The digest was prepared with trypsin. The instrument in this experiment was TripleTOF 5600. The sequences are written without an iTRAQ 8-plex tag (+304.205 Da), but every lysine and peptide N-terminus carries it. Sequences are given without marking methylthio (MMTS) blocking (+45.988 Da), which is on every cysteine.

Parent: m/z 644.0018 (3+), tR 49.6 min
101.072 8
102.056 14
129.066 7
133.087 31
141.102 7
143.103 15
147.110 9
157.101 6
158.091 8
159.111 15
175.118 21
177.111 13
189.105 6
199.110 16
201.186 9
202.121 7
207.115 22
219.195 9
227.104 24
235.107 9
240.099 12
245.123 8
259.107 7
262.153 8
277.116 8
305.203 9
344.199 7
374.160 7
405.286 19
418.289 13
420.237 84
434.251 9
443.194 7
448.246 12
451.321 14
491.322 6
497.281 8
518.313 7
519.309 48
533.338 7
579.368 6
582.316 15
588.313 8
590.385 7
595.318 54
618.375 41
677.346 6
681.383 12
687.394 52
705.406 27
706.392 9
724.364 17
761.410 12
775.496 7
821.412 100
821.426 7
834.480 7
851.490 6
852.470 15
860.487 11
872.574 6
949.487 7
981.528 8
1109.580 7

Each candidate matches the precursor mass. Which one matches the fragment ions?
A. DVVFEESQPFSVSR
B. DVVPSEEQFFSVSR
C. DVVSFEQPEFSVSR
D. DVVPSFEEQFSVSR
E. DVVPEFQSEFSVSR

C, which is DVVSFEQPEFSVSR. Matched b and y ions by option: 7 for A, 7 for B, 14 for C, 7 for D and 8 for E.

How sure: high
Peaks accounted for: 101.072: Imm-Q, 102.056: Imm-E, 158.091: y1-NH3, 175.118: y1, 227.104: int. PE, 235.107: int. SF, 245.123: y2-NH3, 259.107: int. FE-H2O, 262.153: y2, 277.116: int. FE, 344.199: y3-NH3, 420.237: b1, 448.246: y4, 491.322: a2, 519.309: b2, 590.385: a3, 595.318: y5, 618.375: b3, 687.394: b4-H2O, 705.406: b4, 724.364: y6, 821.412: y7, 834.480: b5-H2O, 852.470: b5, 949.487: y8, 981.528: b6, 1109.580: b7